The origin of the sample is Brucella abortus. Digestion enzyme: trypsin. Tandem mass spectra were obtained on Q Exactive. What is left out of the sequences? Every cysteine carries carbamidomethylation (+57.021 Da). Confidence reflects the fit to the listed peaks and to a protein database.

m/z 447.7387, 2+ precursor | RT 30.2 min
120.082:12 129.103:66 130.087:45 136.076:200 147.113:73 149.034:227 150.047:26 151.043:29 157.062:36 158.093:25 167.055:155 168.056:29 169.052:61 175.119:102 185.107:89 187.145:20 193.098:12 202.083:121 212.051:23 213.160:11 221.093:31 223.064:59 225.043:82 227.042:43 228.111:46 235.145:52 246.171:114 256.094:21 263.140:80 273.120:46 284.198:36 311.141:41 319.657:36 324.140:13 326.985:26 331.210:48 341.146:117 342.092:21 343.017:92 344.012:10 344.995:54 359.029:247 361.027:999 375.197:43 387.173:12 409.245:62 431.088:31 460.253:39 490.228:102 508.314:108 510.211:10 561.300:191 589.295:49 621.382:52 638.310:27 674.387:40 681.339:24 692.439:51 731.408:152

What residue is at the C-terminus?
Arginine, symbol R.

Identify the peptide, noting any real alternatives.
YGITEGVR
P(correct): 99%

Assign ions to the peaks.
imm. Y 136.076, y5 561.300, y7 731.408, y1 175.119, y3 331.210, y6 674.387, y4 460.253, b2 221.093, y1-NH3 158.093, a2 193.098
Likely interfering peptide: SNAIVYVK/2 at m/z 447.26, with y1 147.113, b2 202.083, b3 273.120, y3 409.245, y4 508.314, y6 692.439